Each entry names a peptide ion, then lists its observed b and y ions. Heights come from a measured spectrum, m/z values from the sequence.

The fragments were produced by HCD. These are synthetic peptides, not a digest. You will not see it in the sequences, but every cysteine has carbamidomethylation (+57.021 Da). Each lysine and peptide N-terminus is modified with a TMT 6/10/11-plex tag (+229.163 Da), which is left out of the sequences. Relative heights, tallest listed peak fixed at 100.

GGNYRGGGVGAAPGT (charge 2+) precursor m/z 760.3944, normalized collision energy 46
<pre>
peak(274.140, 100) (y3)
peak(458.256, 31) (b3)
peak(552.791, 30) (b10++)
peak(588.310, 16) (b11++)
peak(621.319, 16) (b4)
peak(287.192, 13) (b1)
peak(344.213, 11) (b2)
peak(177.087, 10) (y2)
peak(345.177, 7) (y4)
peak(474.746, 7) (b8++)
peak(1062.533, 6) (y12)
peak(1104.575, 6) (b10)
peak(120.066, 5) (y1)
peak(1175.612, 5) (b11)
peak(524.280, 4) (b9++)
peak(623.828, 3) (b12++)
peak(777.421, 3) (b5)
peak(948.485, 3) (b8)
peak(1047.553, 2) (b9)
peak(446.235, 1) (b7++)
peak(1246.649, 1) (b12)
</pre>

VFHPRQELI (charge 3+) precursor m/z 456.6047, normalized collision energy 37
<pre>
peak(562.314, 100) (b7++)
peak(476.307, 90) (b2)
peak(329.239, 51) (b1)
peak(755.441, 26) (y6)
peak(132.102, 25) (y1)
peak(433.764, 24) (b5++)
peak(613.366, 21) (b3)
peak(497.793, 15) (b6++)
peak(307.187, 12) (b3++)
peak(618.856, 5) (b8++)
peak(245.186, 4) (y2)
peak(658.388, 3) (y5)
peak(1123.621, 1) (b7)
</pre>

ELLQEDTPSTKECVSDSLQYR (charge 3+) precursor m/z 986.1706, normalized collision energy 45
<pre>
peak(359.213, 100) (b1)
peak(472.297, 67) (b2)
peak(666.357, 66) (y5)
peak(585.381, 39) (b3)
peak(175.119, 28) (y1)
peak(957.509, 27) (b6)
peak(713.440, 19) (b4)
peak(1127.515, 9) (y9)
peak(842.482, 8) (b5)
peak(868.416, 8) (y7)
peak(338.182, 7) (y2)
peak(1058.557, 6) (b7)
peak(1256.558, 6) (y10)
peak(466.241, 5) (y3)
peak(579.325, 5) (y4)
peak(781.384, 5) (y6)
peak(967.484, 4) (y8)
peak(807.411, 2) (y11++)
peak(949.978, 1) (y14++)
</pre>

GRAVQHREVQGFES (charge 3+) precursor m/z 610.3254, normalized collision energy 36
<pre>
peak(724.408, 100) (b11++)
peak(797.942, 75) (b12++)
peak(106.050, 58) (y1)
peak(862.463, 46) (b13++)
peak(695.897, 42) (b10++)
peak(582.333, 29) (b8++)
peak(371.232, 21) (b5++)
peak(631.868, 21) (b9++)
peak(222.150, 17) (b2++)
peak(235.092, 17) (y2)
peak(439.762, 8) (b6++)
peak(1088.512, 8) (y9)
</pre>

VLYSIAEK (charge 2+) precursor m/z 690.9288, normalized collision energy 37
<pre>
peak(329.239, 100) (b1)
peak(376.276, 93) (y1)
peak(442.323, 67) (b2)
peak(776.472, 63) (y5)
peak(576.355, 56) (y3)
peak(939.535, 44) (y6)
peak(692.418, 43) (b4)
peak(1052.619, 41) (y7)
peak(505.318, 29) (y2)
peak(1005.582, 28) (b7)
peak(689.440, 26) (y4)
peak(876.539, 22) (b6)
peak(805.502, 18) (b5)
</pre>

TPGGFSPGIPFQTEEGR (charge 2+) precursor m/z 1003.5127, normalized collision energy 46
<pre>
peak(331.218, 100) (b1)
peak(232.140, 72) (y2)
peak(175.119, 43) (y1)
peak(361.183, 32) (y3)
peak(963.453, 19) (y8)
peak(542.314, 17) (b4)
peak(689.382, 10) (b5)
peak(776.414, 10) (b6)
peak(930.488, 10) (b8)
peak(591.273, 9) (y5)
peak(490.226, 8) (y4)
peak(485.292, 7) (b3)
peak(1230.611, 5) (y11)
peak(719.332, 4) (y6)
peak(866.400, 3) (y7)
peak(1043.572, 1) (b9)
peak(1076.537, 1) (y9)
peak(1133.559, 1) (y10)
</pre>